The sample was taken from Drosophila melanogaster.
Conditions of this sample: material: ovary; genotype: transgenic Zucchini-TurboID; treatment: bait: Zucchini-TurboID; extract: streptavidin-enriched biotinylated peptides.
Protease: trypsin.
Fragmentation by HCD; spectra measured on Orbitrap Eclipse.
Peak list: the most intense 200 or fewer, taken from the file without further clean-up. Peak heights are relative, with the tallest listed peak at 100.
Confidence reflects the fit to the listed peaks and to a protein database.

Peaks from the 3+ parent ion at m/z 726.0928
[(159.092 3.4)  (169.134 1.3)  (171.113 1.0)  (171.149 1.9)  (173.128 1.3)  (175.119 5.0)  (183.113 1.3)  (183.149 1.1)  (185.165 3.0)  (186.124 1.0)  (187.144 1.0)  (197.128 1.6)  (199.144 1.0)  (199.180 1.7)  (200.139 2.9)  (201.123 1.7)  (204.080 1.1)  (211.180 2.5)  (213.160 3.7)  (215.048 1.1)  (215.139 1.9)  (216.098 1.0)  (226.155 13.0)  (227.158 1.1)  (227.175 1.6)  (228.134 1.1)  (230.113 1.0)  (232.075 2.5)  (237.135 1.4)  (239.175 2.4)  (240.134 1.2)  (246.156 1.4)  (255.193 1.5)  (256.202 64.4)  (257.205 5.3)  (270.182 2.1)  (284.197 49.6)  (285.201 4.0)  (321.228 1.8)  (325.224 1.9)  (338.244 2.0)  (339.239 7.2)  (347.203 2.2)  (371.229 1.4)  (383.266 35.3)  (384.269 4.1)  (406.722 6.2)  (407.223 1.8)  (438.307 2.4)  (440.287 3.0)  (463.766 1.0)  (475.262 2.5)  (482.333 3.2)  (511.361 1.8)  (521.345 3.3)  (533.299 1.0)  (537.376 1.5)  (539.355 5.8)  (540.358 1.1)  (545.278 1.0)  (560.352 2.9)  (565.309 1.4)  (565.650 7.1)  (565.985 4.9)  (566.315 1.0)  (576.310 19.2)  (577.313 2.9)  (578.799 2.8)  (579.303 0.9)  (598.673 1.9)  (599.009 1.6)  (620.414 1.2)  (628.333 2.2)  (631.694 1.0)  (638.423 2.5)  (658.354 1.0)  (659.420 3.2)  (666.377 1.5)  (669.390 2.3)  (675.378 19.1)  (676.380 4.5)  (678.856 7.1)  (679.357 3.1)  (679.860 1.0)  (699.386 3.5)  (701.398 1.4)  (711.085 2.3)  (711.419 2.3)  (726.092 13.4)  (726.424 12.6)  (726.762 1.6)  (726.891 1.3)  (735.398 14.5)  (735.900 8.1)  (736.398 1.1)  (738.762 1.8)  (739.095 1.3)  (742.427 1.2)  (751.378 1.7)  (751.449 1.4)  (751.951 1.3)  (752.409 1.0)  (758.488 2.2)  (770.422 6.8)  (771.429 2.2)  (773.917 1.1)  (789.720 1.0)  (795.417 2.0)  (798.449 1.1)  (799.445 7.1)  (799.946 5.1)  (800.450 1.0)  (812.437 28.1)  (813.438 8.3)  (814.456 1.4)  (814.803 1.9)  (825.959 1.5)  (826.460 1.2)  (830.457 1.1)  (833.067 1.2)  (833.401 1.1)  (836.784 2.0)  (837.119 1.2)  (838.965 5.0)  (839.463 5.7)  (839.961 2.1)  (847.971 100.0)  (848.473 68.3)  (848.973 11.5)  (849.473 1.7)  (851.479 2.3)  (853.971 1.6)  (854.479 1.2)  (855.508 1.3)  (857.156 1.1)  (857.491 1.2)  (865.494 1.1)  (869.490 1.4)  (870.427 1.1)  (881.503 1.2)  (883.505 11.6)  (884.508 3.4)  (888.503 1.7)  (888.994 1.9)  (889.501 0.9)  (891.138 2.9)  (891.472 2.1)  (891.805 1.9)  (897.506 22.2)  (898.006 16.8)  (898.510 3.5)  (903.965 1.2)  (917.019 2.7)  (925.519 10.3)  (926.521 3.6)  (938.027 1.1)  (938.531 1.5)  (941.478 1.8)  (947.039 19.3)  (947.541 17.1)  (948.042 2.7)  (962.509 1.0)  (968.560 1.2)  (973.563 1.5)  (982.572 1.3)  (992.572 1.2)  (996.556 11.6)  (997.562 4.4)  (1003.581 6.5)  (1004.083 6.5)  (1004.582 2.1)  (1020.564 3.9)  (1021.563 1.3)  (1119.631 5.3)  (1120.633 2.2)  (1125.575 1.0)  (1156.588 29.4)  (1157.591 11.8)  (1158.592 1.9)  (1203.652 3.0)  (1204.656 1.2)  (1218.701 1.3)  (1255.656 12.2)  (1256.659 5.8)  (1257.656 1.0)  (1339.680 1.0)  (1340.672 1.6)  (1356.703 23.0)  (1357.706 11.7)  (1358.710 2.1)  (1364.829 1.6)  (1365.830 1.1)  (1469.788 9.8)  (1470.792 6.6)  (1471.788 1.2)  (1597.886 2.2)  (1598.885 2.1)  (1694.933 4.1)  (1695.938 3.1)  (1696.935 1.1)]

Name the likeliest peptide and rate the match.
[Carbamidomethyl]-LLVVPKLTVC[Carbamidomethyl]ALHVTQTAR
Match confidence: 0.90

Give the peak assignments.
169.134 (int(VP-CO)), 171.113 (b1), 171.149 (int(VV-CO)), 173.128 (int(TV-CO)), 175.119 (y1), 183.113 (int(TV-H2O)), 185.165 (int(LV-CO)), 187.144 (int(LT-CO)), 197.128 (int(VP)), 199.144 (int(VV)), 201.123 (int(TV)), 204.080 (int(C[Carbamidomethyl]A-CO)), 213.160 (int(LV)), 215.139 (int(LT)), 226.155 (int(PK)), 227.158 (int(PK) 13C), 230.113 (int(TQ)), 232.075 (int(C[Carbamidomethyl]A)), 237.135 (int(HV)), 246.156 (y2), 256.202 (a2), 257.205 (a2 13C), 284.197 (b2), 285.201 (b2 13C), 325.224 (int(VPK)), 339.239 (int(PKL)), 347.203 (y3), 383.266 (b3), 384.269 (b3 13C), 406.722 (y7++), 407.223 (y7++ 13C), 438.307 (int(VPKL)), 440.287 (int(PKLT)), 475.262 (y4), 482.333 (b4), 539.355 (int(PKLTV)), 540.358 (int(PKLTV) 13C), 576.310 (y5), 577.313 (y5 13C), 578.799 (y10++), 579.303 (y10++ 13C), 598.673 (y16+++), 599.009 (y16+++ 13C), 628.333 (y11++), 631.694 (y17+++), 658.354 (y6-NH3), 669.390 (y18+++), 675.378 (y6), 676.380 (y6 13C), 678.856 (y12++), 679.357 (y12++ 13C), 679.860 (y12++ 13C2), 699.386 (int(PKLTVC[Carbamidomethyl])), 726.092 (p+++), 726.424 (p+++ 13C), 726.762 (p+++ 13C2), 735.398 (y13++), 735.900 (y13++ 13C), 736.398 (y13++ 13C2), 751.449 (b13++), 751.951 (b13++ 13C), 795.417 (y7-NH3), 799.445 (y14++), 799.946 (y14++ 13C), 800.450 (y14++ 13C2), 812.437 (y7), 813.438 (y7 13C), 838.965 (y15-H2O++), 839.463 (y15-NH3++), 839.961 (y15-NH3++ 13C), 847.971 (y15++), 848.473 (y15++ 13C), 848.973 (y15++ 13C2), 849.473 (y15++ 13C3), 888.503 (y16-H2O++), 897.506 (y16++), 898.006 (y16++ 13C), 898.510 (y16++ 13C2), 925.519 (y8), 926.521 (y8 13C), 938.027 (y17-H2O++), 938.531 (y17-NH3++), 947.039 (y17++), 947.541 (y17++ 13C), 948.042 (y17++ 13C2), 992.572 (b18-H2O++), 996.556 (y9), 997.562 (y9 13C), 1003.581 (y18++), 1004.083 (y18++ 13C), 1004.582 (y18++ 13C2), 1156.588 (y10), 1157.591 (y10 13C), 1158.592 (y10 13C2), 1255.656 (y11), 1256.659 (y11 13C), 1257.656 (y11 13C2), 1339.680 (y12-NH3), 1356.703 (y12), 1357.706 (y12 13C), 1358.710 (y12 13C2), 1364.829 (b12), 1365.830 (b12 13C), 1469.788 (y13), 1470.792 (y13 13C), 1471.788 (y13 13C2), 1597.886 (y14), 1598.885 (y14 13C), 1694.933 (y15), 1695.938 (y15 13C), 1696.935 (y15 13C2)